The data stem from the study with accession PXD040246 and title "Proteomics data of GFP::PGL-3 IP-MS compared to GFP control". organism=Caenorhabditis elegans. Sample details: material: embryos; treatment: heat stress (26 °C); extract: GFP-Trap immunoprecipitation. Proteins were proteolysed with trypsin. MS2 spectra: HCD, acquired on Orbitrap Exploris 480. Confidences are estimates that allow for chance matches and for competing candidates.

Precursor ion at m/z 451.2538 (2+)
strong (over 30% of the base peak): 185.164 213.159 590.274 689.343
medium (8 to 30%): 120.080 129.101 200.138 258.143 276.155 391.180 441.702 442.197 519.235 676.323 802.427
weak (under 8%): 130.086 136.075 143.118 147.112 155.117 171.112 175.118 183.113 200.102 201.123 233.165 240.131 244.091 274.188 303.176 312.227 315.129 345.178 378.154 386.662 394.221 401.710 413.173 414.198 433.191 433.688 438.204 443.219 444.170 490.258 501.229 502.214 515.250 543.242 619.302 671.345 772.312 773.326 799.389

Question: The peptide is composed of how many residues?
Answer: The peptide is 8 residues long.

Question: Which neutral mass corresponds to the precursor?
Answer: 900.493 Da, which is the difference m/z − 1.00728 multiplied by 2.

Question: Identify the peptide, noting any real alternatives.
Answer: VLVAQDEK
Estimated probability: 99%

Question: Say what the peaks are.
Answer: 147.112 -> y1 | 276.155 -> y2 | 391.180 -> y3 | 519.235 -> y4 | 590.274 -> y5 | 689.343 -> y6 | 345.178 -> y6(2+) | 802.427 -> y7 | 213.159 -> b2 | 312.227 -> b3 | 129.101 -> y1-18 | 130.086 -> y1-17 | 258.143 -> y2-18 | 501.229 -> y4-18 | 502.214 -> y4-17 | 185.164 -> a2 | 143.118 -> int. VA-28 | 171.112 -> int. VA | 200.102 -> int. AQ | 244.091 -> int. QD | 315.129 -> int. AQD | 414.198 -> int. VAQD | 444.170 -> int. AQDE